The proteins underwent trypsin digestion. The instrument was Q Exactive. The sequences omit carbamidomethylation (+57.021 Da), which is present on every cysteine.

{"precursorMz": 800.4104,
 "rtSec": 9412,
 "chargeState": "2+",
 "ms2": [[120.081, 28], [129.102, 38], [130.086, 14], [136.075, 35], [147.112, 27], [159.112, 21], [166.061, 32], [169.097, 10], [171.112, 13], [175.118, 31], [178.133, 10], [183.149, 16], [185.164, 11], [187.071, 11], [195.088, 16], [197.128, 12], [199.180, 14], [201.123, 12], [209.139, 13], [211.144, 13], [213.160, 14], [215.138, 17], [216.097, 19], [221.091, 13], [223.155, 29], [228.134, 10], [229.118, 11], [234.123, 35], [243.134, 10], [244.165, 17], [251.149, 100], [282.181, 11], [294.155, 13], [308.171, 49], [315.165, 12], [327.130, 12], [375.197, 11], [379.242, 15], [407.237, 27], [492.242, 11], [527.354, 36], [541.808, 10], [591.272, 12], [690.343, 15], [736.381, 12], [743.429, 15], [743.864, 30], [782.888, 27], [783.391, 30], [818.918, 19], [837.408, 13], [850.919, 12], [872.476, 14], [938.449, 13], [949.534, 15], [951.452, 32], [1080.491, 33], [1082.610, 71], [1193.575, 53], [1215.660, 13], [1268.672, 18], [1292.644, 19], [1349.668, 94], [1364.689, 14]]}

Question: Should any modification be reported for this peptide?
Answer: No, nothing to report.

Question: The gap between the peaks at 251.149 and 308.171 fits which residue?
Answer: Gap of 57.022 observed, consistent with residue mass 57.021 for glycine (G).

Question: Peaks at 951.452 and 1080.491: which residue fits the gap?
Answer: Gap: 129.039 | Match: glutamate (E) | Residue mass: 129.043

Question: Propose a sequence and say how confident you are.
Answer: LHGVLENFVSEAER
Assignment confidence: 0.99

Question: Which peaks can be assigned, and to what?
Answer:
251.149,b2
1349.668,y12
1193.575,y10
308.171,b3
1080.491,y9
951.452,y8
175.118,y1
743.864,y13^2+
223.155,a2
120.081,Imm-F
407.237,b4
1292.644,y11
215.138,int LE-CO
195.088,int HG
379.242,a4
690.343,y6
213.160,int VL
837.408,y7
294.155,int HGV
591.272,y5
185.164,int VL-CO
375.197,y3
243.134,int LE